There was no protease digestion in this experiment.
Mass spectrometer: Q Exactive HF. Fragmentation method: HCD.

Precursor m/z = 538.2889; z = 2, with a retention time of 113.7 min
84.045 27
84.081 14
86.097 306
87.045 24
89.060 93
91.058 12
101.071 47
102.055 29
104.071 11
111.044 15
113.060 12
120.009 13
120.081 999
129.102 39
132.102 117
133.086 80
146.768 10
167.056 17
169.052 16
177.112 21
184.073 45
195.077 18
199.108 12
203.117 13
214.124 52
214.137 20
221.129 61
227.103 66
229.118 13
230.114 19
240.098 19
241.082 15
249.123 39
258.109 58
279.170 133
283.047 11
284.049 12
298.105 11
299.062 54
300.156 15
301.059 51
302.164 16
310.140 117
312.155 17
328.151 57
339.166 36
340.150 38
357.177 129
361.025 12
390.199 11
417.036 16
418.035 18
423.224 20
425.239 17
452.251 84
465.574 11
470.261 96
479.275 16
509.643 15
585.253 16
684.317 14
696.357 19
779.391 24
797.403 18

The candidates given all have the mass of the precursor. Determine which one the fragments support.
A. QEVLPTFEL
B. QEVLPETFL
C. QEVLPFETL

Option B, QEVLPETFL. b and y ions that find a matching peak: 4 for A, 7 for B and 4 for C.

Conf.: confident
Assignments: 84.045 = immonium E-H2O | 86.097 = immonium L/I | 101.071 = a1 | 102.055 = immonium E | 120.081 = immonium F | 132.102 = y1 | 199.108 = internal PE-CO | 221.129 = internal TF-CO | 227.103 = internal PE | 229.118 = internal EV | 230.114 = a2 | 240.098 = b2-H2O | 241.082 = b2-NH3 | 249.123 = internal TF | 258.109 = b2 | 279.170 = y2 | 310.140 = internal PET-H2O | 328.151 = internal PET | 339.166 = b3-H2O | 340.150 = b3-NH3 | 357.177 = b3 | 452.251 = b4-H2O | 470.261 = b4 | 696.357 = b6 | 779.391 = b7-H2O | 797.403 = b7